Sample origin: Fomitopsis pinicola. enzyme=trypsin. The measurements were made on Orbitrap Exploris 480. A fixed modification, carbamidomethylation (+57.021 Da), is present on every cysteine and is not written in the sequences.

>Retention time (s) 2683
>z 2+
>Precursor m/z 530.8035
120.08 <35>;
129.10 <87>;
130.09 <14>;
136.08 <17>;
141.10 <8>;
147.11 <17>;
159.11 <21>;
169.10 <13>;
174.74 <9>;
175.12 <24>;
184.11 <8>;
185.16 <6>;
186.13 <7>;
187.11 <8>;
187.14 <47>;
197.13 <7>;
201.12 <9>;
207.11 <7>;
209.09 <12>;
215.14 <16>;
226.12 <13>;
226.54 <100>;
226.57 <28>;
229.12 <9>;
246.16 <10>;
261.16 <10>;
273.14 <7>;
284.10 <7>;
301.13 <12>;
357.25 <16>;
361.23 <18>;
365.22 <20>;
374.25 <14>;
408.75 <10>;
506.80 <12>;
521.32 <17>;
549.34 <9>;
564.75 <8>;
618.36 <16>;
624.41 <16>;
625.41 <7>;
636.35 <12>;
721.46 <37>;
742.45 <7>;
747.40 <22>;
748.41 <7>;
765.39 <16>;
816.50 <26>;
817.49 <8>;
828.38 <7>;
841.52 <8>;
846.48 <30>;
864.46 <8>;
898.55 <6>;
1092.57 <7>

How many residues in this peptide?
10 amino acid residues.

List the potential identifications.
TIVEALSTAR
Match probability: 99%

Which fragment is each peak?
{"y1+": 175.12, "y2+": 246.16, "y6+": 618.36, "y7+": 747.40, "y8+": 846.48, "b2+": 215.14, "b2-H2O+": 197.13, "a2+": 187.14}

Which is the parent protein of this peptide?
Uncharacterized protein (FOMPIDRAFT_130646, S8DWJ8, Fomitopsis schrenkii), residues 211 to 220.

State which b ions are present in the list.
b2.

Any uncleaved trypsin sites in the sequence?
No site was missed.

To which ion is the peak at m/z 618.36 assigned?
The m/z 618.36 peak is y6+, meaning the last 6 residues (ALSTAR), charge 1+.